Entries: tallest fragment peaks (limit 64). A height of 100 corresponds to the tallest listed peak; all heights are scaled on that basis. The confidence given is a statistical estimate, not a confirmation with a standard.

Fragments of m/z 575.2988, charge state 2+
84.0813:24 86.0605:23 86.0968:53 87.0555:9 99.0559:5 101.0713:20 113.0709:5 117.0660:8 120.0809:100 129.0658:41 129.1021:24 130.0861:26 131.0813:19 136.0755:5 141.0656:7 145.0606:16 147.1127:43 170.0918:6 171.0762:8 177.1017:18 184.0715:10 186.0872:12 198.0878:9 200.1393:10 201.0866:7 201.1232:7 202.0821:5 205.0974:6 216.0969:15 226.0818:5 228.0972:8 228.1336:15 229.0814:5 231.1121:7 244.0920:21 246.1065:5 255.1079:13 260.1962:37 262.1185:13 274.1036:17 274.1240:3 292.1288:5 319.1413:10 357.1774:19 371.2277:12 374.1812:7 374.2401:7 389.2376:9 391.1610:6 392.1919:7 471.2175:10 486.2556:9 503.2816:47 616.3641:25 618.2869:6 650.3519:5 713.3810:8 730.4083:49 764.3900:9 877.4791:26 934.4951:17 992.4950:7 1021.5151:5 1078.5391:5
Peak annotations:
| m/z | ion |
|---|---|
| 147.1127 | y1 +K |
| 260.1962 | y2 +L |
| 389.2376 | y3 +E |
| 503.2816 | y4 +N |
| 616.3641 | y5 +I |
| 730.4083 | y6 +N |
| 877.4791 | y7 +F |
| 934.4951 | y8 +G |
| 1078.5391 | y10 +GS |
| 129.0658 | b2 +AG |
| 216.0969 | b3 +S |
| 129.1021 | y1-H2O |
| 130.0861 | y1-NH3 |
| 371.2277 | y3-H2O |
| 486.2556 | y4-NH3 |
| 713.3810 | y6-NH3 |
| 198.0878 | b3-H2O |
| 255.1079 | b4-H2O |
| 101.0713 | a2 |
| 117.0660 | internal GS-CO |
| 145.0606 | internal GS |
| 177.1017 | internal GF-CO |
| 184.0715 | internal GSG-H2O |
| 200.1393 | internal NI-CO |
| 202.0821 | internal GSG |
| 205.0974 | internal GF |
| 226.0818 | internal NE-H2O |
| 228.1336 | internal NI |
| 244.0920 | internal NE |
| 262.1185 | internal FN |
| 292.1288 | internal SGF |
| 319.1413 | internal GFN |
| 357.1774 | internal INE |
| 471.2175 | internal NINE |
| 84.0813 | Imm-K-NH3 |
| 86.0968 | Imm-L/I |
| 87.0555 | Imm-N |
| 120.0809 | Imm-F |
Suggested sequence: AGSGFNINELK
Posterior probability: 99%
Mods: none
Chemical formula: C50H80N14O17
Precursor mass error: +0.4 ppm
Source protein: Serotransferrin (tfa, B8JL43)
Species: Danio rerio
Order taken from the database: none

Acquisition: The material is from Danio rerio. Recorded for this sample: material: whole larvae; time: 6 days post fertilization. Cleaved with trypsin. Instrument: Q Exactive.